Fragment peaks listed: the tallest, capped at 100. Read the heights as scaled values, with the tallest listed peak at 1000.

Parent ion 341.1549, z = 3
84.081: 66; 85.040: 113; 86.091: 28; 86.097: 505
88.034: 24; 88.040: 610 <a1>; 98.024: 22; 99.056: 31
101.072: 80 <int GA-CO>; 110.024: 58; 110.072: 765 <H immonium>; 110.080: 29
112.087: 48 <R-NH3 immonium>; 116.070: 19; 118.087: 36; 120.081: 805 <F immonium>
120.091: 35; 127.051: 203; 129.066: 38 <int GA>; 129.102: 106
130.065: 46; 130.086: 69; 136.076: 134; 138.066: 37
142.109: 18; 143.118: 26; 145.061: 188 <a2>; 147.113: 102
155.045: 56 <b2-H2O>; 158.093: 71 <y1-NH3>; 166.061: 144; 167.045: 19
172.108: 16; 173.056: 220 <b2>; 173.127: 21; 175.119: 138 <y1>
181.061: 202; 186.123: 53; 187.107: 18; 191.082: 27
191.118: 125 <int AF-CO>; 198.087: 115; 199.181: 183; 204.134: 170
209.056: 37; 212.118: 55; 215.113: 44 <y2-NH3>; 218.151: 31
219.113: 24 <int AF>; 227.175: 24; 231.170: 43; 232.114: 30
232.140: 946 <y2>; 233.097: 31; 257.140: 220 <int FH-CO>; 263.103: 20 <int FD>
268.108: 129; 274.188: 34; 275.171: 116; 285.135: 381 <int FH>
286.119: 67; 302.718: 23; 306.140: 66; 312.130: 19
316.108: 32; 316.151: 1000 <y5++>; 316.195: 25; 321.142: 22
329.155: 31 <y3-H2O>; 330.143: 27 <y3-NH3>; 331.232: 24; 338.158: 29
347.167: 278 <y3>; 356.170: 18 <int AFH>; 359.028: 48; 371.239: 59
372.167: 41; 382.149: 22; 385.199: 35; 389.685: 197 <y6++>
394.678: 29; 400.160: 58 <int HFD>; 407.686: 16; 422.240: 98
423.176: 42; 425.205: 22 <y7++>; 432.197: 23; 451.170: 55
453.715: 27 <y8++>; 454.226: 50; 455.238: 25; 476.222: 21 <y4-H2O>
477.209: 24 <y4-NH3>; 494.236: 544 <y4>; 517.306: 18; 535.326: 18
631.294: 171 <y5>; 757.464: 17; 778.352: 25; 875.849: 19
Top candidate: DGAFHFDGR
ID confidence: 99%
Not ruled out: none in contention
Modifications: none | Formula: C45H60N14O14 | Calculated monoisotopic mass: 1020.4413 Da | Explained intensity: 63% | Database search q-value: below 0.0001 | Protein match: Protein F37C4.5 (F37C4.5, O44400) | Neutral mass: 1020.443 Da

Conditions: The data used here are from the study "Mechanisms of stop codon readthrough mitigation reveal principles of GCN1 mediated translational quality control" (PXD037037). Organisms in this study: Caenorhabditis elegans and Homo sapiens. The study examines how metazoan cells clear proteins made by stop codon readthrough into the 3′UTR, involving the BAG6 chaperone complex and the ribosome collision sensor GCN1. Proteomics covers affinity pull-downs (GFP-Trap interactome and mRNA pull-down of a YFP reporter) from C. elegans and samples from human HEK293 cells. For digestion, trypsin was used. The peptide ions were fragmented by HCD; the mass spectrometer was Q Exactive HF.